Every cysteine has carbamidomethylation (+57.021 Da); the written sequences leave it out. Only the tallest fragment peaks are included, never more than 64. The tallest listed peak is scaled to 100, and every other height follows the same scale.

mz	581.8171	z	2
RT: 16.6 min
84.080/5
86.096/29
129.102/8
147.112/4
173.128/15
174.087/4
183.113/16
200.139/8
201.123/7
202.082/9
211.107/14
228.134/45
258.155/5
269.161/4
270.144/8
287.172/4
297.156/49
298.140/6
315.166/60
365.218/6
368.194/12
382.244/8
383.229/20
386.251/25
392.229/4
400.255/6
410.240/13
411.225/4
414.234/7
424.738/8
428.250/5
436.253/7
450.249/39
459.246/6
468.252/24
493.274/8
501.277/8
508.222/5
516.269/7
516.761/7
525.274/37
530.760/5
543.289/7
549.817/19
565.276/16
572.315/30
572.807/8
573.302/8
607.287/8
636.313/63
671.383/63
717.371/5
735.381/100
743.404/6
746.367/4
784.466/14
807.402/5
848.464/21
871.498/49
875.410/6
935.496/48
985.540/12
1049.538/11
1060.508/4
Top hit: INSIVADM[Oxidation]RK
Reliability: 99%
Molecular formula: C48H87N15O16S
Monoisotopic mass: 1161.6176 Da
Explained intensity: 90%
Backbone bonds with an ion: 8 of 9
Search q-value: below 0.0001
Source protein: Uncharacterized protein (KIW84_051591, A0A9D4WMH7)
Taxon: Pisum sativum
Residues the ladder does not order: M8-R9
Ion assignments:
y(1)	147.11
y(3)	450.25
y(4)	565.28
y(5)	636.31
y(6)	735.38
y(6)^2+	368.19
y(7)	848.46
y(7)^2+	424.74
y(8)	935.50
y(8)^2+	468.25
y(9)	1049.54
y(9)^2+	525.27
b(2)	228.13
b(3)	315.17
b(4)	428.25
y(1)-H2O	129.10
y(3)-CH4SO	386.25
y(4)-CH4SO	501.28
y(5)-CH4SO	572.32
y(6)-CH4SO	671.38
y(6)-H2O	717.37
y(7)-CH4SO	784.47
y(8)-CH4SO	871.50
y(8)-CH4SO^2+	436.25
y(8)-H2O^2+	459.25
y(9)-CH4SO	985.54
y(9)-CH4SO^2+	493.27
y(9)-H2O^2+	516.27
y(9)-NH3^2+	516.76
b(2)-NH3	211.11
b(3)-H2O	297.16
b(3)-NH3	298.14
b(4)-H2O	410.24
b(4)-NH3	411.23
a(2)	200.14
a(3)	287.17
a(4)	400.26
parent-CH4SO^2+	549.82
parent-H2O^2+	572.81
parent-NH3^2+	573.30
int. SI-CO	173.13
int. NS-CO	174.09
int. SI-H2O	183.11
int. SI	201.12
int. NS	202.08
int. NSIV	414.23
Imm-K-NH3	84.08
Imm-L/I	86.10

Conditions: The sample material stems from Lathyrus oleraceus. Conditions of this sample: material: chloroplast membrane fraction; extract: sucrose gradient membrane fraction, in-gel tryptic digest. The proteins underwent trypsin digestion. Tandem mass spectra were obtained on Orbitrap Eclipse.